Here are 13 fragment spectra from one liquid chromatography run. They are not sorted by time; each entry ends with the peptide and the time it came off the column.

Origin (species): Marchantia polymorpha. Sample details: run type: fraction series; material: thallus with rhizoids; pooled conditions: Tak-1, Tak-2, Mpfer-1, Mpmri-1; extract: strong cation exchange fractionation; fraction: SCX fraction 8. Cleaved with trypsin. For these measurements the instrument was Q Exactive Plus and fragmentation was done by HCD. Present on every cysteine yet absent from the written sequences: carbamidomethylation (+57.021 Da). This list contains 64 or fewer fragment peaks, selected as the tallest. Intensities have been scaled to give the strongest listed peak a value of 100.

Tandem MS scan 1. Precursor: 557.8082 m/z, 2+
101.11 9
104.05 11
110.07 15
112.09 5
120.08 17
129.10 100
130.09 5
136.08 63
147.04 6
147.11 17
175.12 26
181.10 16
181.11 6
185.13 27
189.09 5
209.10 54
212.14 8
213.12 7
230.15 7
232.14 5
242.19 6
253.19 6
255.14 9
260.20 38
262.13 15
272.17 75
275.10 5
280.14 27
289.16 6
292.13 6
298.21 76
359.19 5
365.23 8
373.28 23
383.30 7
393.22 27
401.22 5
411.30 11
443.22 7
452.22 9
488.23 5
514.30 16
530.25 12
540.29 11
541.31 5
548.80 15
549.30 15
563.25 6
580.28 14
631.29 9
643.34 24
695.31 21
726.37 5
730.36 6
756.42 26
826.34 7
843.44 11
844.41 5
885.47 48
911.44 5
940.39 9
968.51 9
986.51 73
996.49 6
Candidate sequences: {"KTELELEPR": 0.99}
Labelled peaks: 272.17 is y(2), 986.51 is y(8), 885.47 is y(7), 756.42 is y(6), 175.12 is y(1), 643.34 is y(5), 514.30 is y(4), 549.30 is p-NH3^2, 548.80 is p-H2O^2, 843.44 is b(7), 968.51 is y(8)-H2O, 255.14 is y(2)-NH3, 101.11 is a(1), 212.14 is b(2)-H2O, 230.15 is b(2), 213.12 is b(2)-NH3, 401.22 is y(3), 112.09 is immonium R-NH3, 359.19 is b(3)
Eluted at 36.7 min

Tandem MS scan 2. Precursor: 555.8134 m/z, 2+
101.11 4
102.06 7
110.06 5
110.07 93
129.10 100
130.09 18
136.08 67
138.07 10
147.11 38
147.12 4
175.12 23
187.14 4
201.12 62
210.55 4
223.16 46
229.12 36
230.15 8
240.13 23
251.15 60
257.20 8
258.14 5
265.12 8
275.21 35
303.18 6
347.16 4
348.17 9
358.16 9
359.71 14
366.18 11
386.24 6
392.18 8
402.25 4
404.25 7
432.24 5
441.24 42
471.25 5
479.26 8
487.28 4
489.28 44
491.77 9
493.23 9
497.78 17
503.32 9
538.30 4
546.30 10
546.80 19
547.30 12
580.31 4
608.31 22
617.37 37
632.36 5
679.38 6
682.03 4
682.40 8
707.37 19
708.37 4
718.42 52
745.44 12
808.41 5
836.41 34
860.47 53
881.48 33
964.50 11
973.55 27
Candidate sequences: {"HLDLEVEKK": 0.99}
Labelled peaks: 129.10 is y(1)-H2O, 110.07 is immonium H, 201.12 is internal-LD-CO, 251.15 is b(2), 860.47 is y(7), 223.16 is a(2), 147.11 is y(1), 229.12 is internal-LD, 275.21 is y(2), 836.41 is b(7), 973.55 is y(8), 240.13 is b(4)^2, 608.31 is b(5), 707.37 is b(6), 546.80 is p-H2O^2, 130.09 is y(1)-NH3, 547.30 is p-NH3^2, 745.44 is y(6), 964.50 is b(8), 366.18 is b(3), 503.32 is y(4), 348.17 is b(3)-H2O, 358.16 is internal-DLE, 257.20 is y(2)-H2O, 479.26 is b(4), 230.15 is internal-EK-CO, 404.25 is y(3), 102.06 is immonium E, 386.24 is y(3)-H2O, 632.36 is y(5), 471.25 is internal-LDLE, 808.41 is a(7), 258.14 is internal-EK, 487.28 is y(8)^2, 101.11 is immonium K, 580.31 is a(5)
Eluted at 28.1 min

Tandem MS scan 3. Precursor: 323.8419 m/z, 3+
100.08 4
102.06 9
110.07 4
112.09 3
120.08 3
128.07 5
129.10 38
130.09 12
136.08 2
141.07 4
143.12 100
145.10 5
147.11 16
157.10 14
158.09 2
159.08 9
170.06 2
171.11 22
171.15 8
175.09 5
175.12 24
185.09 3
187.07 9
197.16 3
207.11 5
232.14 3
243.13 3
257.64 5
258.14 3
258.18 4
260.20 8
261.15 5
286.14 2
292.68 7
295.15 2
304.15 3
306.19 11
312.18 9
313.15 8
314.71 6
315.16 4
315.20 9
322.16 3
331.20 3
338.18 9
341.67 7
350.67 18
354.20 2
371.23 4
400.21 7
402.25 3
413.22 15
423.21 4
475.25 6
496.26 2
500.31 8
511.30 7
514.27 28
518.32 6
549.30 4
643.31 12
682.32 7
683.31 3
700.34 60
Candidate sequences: {"AVVGETTHR": 0.99}
Labelled peaks: 143.12 is a(2), 700.34 is y(6), 129.10 is internal-VG-CO, 514.27 is y(4), 175.12 is y(1), 171.11 is b(2), 350.67 is y(6)^2, 413.22 is y(3), 157.10 is internal-VG, 643.31 is y(5), 187.07 is internal-GE, 312.18 is y(2), 102.06 is immonium E, 159.08 is internal-GE-CO, 313.15 is y(5)-H2O^2, 400.21 is y(7)^2, 341.67 is y(6)-H2O^2, 682.32 is y(6)-H2O, 257.64 is y(4)^2, 207.11 is y(3)^2, 110.07 is immonium H, 112.09 is immonium R-NH3, 683.31 is y(6)-NH3, 322.16 is y(5)^2, 286.14 is internal-VGE, 158.09 is y(1)-NH3, 295.15 is y(2)-NH3, 496.26 is y(4)-H2O
Eluted at 9.4 min

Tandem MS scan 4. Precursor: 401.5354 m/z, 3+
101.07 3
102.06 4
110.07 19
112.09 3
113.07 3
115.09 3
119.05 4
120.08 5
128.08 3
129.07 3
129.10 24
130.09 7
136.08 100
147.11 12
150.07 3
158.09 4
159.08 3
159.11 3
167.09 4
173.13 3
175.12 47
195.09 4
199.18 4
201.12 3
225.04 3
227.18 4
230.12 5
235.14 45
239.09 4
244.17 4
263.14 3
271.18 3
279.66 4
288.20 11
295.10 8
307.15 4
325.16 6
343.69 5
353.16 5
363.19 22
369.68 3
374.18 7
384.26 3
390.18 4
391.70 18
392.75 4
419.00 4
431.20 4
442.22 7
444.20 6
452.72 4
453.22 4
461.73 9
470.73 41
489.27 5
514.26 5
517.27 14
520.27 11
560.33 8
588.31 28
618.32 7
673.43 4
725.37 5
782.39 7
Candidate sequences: {"YVGTGHADLNR": 0.90, "YVGTGHADNLR": 0.05}
The order of two neighbouring residues is in doubt.
Labelled peaks (top candidate): 136.08 is immonium Y, 175.12 is y(1), 235.14 is a(2), 470.73 is y(9)^2, 588.31 is y(5), 363.19 is y(6)^2, 110.07 is immonium H, 391.70 is y(7)^2, 517.27 is y(4), 520.27 is y(10)^2, 461.73 is y(9)-H2O^2, 442.22 is y(8)^2, 782.39 is y(7), 725.37 is y(6), 353.16 is internal-GTGH, 195.09 is internal-GH, 167.09 is internal-GH-CO, 158.09 is y(1)-NH3, 263.14 is b(2), 159.08 is internal-GT, 112.09 is immonium R-NH3
Eluted at 23.6 min

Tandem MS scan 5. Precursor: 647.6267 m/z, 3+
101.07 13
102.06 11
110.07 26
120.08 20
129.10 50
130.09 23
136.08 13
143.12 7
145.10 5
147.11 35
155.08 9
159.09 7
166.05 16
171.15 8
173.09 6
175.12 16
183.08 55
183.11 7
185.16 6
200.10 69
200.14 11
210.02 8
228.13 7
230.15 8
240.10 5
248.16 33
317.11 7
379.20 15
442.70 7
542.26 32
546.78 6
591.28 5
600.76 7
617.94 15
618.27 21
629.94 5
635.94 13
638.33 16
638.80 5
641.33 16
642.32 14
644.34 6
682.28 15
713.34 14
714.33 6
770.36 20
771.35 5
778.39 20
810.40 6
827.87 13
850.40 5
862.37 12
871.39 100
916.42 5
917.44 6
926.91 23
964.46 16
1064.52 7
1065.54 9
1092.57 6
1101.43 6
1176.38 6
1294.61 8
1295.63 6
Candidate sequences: {"AQSDNMSDKWHVYMTK": 0.99}
Labelled peaks: 871.39 is y(14)^2, 200.10 is b(2), 183.08 is b(2)-NH3, 129.10 is y(1)-H2O, 147.11 is y(1), 248.16 is y(2), 542.26 is y(4), 110.07 is immonium H, 926.91 is y(15)-NH3^2, 130.09 is y(1)-NH3, 770.36 is y(12)^2, 778.39 is y(6), 964.46 is y(7), 641.33 is y(5), 379.20 is y(3), 713.34 is y(11)^2, 136.08 is immonium Y, 101.07 is immonium Q, 827.87 is y(13)^2, 862.37 is y(14)-H2O^2, 230.15 is y(2)-H2O, 159.09 is immonium W, 317.11 is internal-SDN, 1092.57 is y(8), 546.78 is y(8)^2
Eluted at 57.2 min

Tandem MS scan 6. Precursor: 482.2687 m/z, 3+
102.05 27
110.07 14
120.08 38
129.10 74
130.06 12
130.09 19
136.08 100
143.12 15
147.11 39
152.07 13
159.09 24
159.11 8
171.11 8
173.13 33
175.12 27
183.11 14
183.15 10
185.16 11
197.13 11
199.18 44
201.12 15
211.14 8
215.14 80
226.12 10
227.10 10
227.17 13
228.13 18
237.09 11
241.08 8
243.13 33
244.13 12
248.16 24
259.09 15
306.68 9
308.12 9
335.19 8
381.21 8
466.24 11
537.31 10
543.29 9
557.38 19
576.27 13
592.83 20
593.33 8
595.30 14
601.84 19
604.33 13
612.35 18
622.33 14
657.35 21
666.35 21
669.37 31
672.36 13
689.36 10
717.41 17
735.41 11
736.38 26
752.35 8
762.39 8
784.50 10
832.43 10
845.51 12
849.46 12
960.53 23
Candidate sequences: {"LEEIDKLQEVTK": 0.99}
Labelled peaks: 215.14 is a(2), 129.10 is y(1)-H2O, 147.11 is y(1), 243.13 is b(2), 102.05 is immonium E, 248.16 is y(2), 960.53 is y(8), 666.35 is y(11)^2, 657.35 is y(11)-H2O^2, 592.83 is y(10)-H2O^2, 130.09 is y(1)-NH3, 601.84 is y(10)^2, 717.41 is y(6), 604.33 is y(5), 845.51 is y(7), 537.31 is y(9)^2, 593.33 is y(10)-NH3^2
Eluted at 61.0 min

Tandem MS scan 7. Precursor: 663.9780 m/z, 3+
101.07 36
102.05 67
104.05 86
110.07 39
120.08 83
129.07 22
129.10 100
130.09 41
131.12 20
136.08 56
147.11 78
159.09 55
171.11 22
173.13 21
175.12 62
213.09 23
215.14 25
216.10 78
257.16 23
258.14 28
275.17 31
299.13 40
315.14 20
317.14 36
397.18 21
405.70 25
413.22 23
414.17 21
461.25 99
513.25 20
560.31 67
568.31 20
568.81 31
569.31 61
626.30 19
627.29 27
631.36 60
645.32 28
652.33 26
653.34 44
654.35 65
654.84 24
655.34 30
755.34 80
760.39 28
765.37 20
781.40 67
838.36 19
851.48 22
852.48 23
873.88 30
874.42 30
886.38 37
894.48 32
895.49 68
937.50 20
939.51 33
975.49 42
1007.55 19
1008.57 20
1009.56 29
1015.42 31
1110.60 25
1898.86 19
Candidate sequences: {"EFHVNQMETNEAVWQK": 0.99}
Labelled peaks: 129.10 is y(1)-H2O, 461.25 is y(3), 104.05 is immonium M, 120.08 is immonium F, 755.34 is b(6), 147.11 is y(1), 216.10 is internal-TN, 560.31 is y(4), 102.05 is a(1), 631.36 is y(5), 159.09 is immonium W, 975.49 is y(8), 130.09 is y(1)-NH3, 110.07 is immonium H, 886.38 is b(7), 101.07 is immonium Q, 1015.42 is b(8), 275.17 is y(2), 760.39 is y(6), 258.14 is y(2)-NH3, 627.29 is b(5), 257.16 is y(2)-H2O, 171.11 is internal-AV, 414.17 is b(3), 315.14 is internal-WQ, 513.25 is b(4)
Eluted at 69.7 min

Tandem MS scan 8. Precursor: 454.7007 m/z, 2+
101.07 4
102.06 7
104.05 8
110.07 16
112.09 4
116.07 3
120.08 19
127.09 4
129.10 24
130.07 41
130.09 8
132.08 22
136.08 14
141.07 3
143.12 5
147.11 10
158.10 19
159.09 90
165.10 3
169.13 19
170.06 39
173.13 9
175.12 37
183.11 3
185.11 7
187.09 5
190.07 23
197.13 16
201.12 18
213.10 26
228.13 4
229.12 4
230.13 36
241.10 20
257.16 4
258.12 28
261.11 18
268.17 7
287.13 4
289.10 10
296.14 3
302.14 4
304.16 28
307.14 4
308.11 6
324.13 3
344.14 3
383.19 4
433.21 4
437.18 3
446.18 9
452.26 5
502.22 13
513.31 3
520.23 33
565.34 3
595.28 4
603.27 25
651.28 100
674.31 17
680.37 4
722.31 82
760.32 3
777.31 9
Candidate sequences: {"WAMSEER": 0.99}
Labelled peaks: 651.28 is y(5), 159.09 is immonium W, 722.31 is y(6), 175.12 is y(1), 230.13 is a(2), 520.23 is y(4), 304.16 is y(2), 258.12 is b(2), 502.22 is y(4)-H2O, 446.18 is p-NH3^2, 104.05 is immonium M, 102.06 is immonium E, 287.13 is y(2)-NH3, 112.09 is immonium R-NH3, 433.21 is y(3)
Eluted at 36.2 min

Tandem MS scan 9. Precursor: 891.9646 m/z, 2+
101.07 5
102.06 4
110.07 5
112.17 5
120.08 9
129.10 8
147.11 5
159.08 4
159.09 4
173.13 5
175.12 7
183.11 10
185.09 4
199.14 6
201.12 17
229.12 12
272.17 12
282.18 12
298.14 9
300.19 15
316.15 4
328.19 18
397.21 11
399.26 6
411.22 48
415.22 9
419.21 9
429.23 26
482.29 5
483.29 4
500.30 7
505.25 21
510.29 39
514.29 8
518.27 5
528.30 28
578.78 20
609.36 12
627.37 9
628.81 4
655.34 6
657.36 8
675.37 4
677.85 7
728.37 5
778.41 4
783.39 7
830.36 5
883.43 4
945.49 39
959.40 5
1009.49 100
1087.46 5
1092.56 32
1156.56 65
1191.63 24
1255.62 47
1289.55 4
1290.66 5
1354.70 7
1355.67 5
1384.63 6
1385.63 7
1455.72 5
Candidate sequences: {"LDVTVVFPEQHVM(ox)PR": 0.99}
Labelled peaks: 1009.49 is y(8), 1156.56 is y(9), 411.22 is b(4)-H2O, 1255.62 is y(10), 510.29 is b(5)-H2O, 945.49 is y(8)-CH4SO, 1092.56 is y(9)-CH4SO, 528.30 is b(5), 429.23 is b(4), 1191.63 is y(10)-CH4SO, 505.25 is y(8)^2, 578.78 is y(9)^2, 328.19 is b(3), 201.12 is a(2), 300.19 is a(3), 272.17 is y(2), 229.12 is b(2), 609.36 is b(6)-H2O, 419.21 is y(3), 415.22 is internal-DVTV, 120.08 is immonium F, 298.14 is internal-DVT-H2O, 627.37 is b(6), 1354.70 is y(11), 175.12 is y(1), 783.39 is y(6), 677.85 is y(11)^2, 500.30 is a(5), 655.34 is y(5), 399.26 is internal-VTVV, 199.14 is internal-VV, 518.27 is y(4), 101.07 is immonium Q, 110.07 is immonium H, 102.06 is immonium E, 316.15 is internal-DVT
Eluted at 77.3 min

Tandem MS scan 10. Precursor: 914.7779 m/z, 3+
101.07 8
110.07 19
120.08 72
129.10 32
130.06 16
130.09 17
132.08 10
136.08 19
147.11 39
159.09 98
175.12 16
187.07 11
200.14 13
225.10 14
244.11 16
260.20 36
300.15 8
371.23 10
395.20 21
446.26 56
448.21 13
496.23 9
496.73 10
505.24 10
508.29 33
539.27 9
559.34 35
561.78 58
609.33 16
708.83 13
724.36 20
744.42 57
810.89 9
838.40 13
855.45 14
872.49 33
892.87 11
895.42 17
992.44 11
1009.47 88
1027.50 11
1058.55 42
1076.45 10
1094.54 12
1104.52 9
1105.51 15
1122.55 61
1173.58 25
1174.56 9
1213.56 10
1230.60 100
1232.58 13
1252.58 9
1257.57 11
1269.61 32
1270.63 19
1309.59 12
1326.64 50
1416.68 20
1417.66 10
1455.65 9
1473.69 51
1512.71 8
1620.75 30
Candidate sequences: {"HSVALTDNGNIFGWGDGEQGQLGEIK": 0.99}
Labelled peaks: 1230.60 is y(12), 159.09 is immonium W, 1009.47 is b(10), 120.08 is immonium F, 1122.55 is b(11), 561.78 is b(11)^2, 744.42 is y(7), 446.26 is y(4), 1473.69 is y(14), 1326.64 is b(13), 1058.55 is y(10), 147.11 is y(1), 260.20 is y(2), 559.34 is y(5), 872.49 is y(8), 508.29 is b(5), 129.10 is y(1)-H2O, 1269.61 is b(12), 1620.75 is y(15), 1173.58 is y(11), 395.20 is b(4), 1416.68 is y(13), 724.36 is b(7), 110.07 is immonium H, 130.09 is y(1)-NH3, 895.42 is b(9), 244.11 is internal-GW, 609.33 is b(6), 1105.51 is b(11)-NH3, 855.45 is y(8)-NH3, 225.10 is b(2), 708.83 is y(13)^2, 838.40 is b(8), 448.21 is b(9)^2, 992.44 is b(10)-NH3, 187.07 is internal-GE, 1213.56 is y(12)-NH3, 496.73 is b(10)-NH3^2, 505.24 is b(10)^2, 371.23 is y(3)-H2O, 1174.56 is y(22)^2, 810.89 is y(15)^2, 496.23 is b(10)-H2O^2, 300.15 is internal-LGE, 1512.71 is b(14), 101.07 is immonium Q
Eluted at 84.4 min

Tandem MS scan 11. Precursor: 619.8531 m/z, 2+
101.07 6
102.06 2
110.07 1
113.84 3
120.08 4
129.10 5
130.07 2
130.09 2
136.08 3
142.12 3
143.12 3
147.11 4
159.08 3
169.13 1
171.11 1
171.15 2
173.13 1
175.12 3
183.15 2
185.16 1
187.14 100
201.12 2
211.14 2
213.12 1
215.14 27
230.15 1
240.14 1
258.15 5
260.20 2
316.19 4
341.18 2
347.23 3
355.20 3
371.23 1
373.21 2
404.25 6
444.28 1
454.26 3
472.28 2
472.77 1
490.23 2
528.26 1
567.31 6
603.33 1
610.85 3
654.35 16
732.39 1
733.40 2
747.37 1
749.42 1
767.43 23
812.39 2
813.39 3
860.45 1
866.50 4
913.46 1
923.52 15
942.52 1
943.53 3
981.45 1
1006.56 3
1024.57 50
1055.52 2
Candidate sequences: {"TITGVLSYGSLK": 0.99}
Labelled peaks: 187.14 is a(2), 1024.57 is y(10), 215.14 is b(2), 767.43 is y(7), 654.35 is y(6), 923.52 is y(9), 404.25 is y(4), 567.31 is y(5), 258.15 is internal-TGV, 129.10 is y(1)-H2O, 866.50 is y(8), 316.19 is b(3), 147.11 is y(1), 347.23 is y(3), 136.08 is immonium Y, 159.08 is internal-TG, 454.26 is b(5)-H2O, 355.20 is b(4)-H2O, 610.85 is p-H2O^2, 1006.56 is y(10)-H2O, 373.21 is b(4), 260.20 is y(2), 201.12 is internal-LS, 472.28 is b(5), 130.09 is y(1)-NH3, 173.13 is internal-LS-CO, 371.23 is internal-ITGV, 444.28 is a(5), 749.42 is y(7)-H2O, 240.14 is internal-TGV-H2O
Eluted at 75.9 min

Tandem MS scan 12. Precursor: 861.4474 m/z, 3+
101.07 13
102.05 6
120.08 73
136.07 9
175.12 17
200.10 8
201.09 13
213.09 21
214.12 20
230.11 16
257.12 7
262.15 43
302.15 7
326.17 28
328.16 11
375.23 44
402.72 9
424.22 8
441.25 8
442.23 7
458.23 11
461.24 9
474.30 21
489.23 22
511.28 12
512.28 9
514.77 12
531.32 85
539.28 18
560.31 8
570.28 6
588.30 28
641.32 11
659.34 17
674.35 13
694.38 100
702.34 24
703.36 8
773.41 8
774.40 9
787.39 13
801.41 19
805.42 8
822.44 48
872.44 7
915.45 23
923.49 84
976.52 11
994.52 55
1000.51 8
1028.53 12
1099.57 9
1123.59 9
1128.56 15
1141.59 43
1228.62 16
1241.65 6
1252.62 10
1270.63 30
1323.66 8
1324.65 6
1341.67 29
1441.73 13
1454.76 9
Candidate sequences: {"GGVPDLYVAQQLAEFATQYGVISR": 0.99}
Labelled peaks: 694.38 is y(6), 531.32 is y(5), 923.49 is y(8), 120.08 is immonium F, 994.52 is y(9), 822.44 is y(7), 375.23 is y(3), 262.15 is y(2), 1141.59 is y(10), 1270.63 is y(11), 1341.67 is y(12), 588.30 is internal-PDLYV, 326.17 is internal-PDL, 702.34 is b(7), 489.23 is internal-PDLY, 213.09 is internal-PD, 474.30 is y(4), 214.12 is b(3), 801.41 is b(8), 539.28 is b(6), 659.34 is internal-PDLYVA, 175.12 is y(1), 230.11 is internal-TQ, 1128.56 is b(11), 1441.73 is b(14), 201.09 is internal-AE, 101.07 is immonium Q, 674.35 is a(7), 511.28 is a(6), 328.16 is internal-AQQ, 976.52 is y(9)-H2O, 1252.62 is y(11)-H2O, 136.07 is immonium Y, 1123.59 is y(10)-H2O, 1454.76 is y(13), 461.24 is internal-LAEF, 402.72 is y(7)-H2O^2, 773.41 is a(8), 1000.51 is b(10), 1323.66 is y(12)-H2O, 441.25 is internal-AQQL, 805.42 is y(7)-NH3, 200.10 is internal-AQ, 257.12 is internal-QQ, 872.44 is b(9), 442.23 is internal-QLAE, 1324.65 is y(12)-NH3, 102.05 is immonium E, 1241.65 is b(12)
Eluted at 99.2 min

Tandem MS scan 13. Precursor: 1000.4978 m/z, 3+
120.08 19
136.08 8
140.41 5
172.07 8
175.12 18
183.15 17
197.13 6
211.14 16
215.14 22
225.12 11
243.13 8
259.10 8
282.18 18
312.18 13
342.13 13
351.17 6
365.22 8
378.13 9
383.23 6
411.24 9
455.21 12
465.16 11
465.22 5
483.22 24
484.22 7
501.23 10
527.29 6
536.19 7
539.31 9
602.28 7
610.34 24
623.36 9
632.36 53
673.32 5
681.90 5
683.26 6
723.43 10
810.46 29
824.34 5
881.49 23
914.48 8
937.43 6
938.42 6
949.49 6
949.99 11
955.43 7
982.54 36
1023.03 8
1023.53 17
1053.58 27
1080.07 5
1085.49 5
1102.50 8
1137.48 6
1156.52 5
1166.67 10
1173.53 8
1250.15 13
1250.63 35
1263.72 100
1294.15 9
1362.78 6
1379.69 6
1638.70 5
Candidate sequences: {"ELGNSPDELFASFDDVPLATASIAQVHR": 0.99}
Labelled peaks: 1263.72 is y(12), 632.36 is y(12)^2, 982.54 is y(9), 810.46 is y(7), 1053.58 is y(10), 610.34 is y(5), 483.22 is b(5)-H2O, 881.49 is y(8), 215.14 is a(2), 120.08 is immonium F, 175.12 is y(1), 282.18 is internal-PLA, 1023.53 is y(19)^2 M+1, 183.15 is internal-PL-CO, 211.14 is internal-PL, 342.13 is internal-PDE, 312.18 is y(2), 455.21 is internal-PDEL, 949.99 is y(18)^2 M+1, 225.12 is b(2)-H2O, 501.23 is b(5), 723.43 is y(6), 1166.67 is y(11), 411.24 is y(3), 378.13 is internal-FDD, 623.36 is y(12)-H2O^2, 539.31 is y(4), 243.13 is b(2), 1023.03 is y(19)^2, 172.07 is internal-GN, 259.10 is internal-GNS, 1102.50 is b(10), 1173.53 is b(11), 955.43 is b(9), 949.49 is y(18)^2, 937.43 is b(9)-H2O, 1362.78 is y(13), 383.23 is internal-PLAT, 197.13 is internal-VP, 938.42 is b(9)-NH3, 527.29 is y(10)^2, 681.90 is y(13)^2, 673.32 is internal-PDELFA, 1156.52 is b(11)-NH3, 1085.49 is b(10)-NH3, 824.34 is b(8)-H2O
Eluted at 96.1 min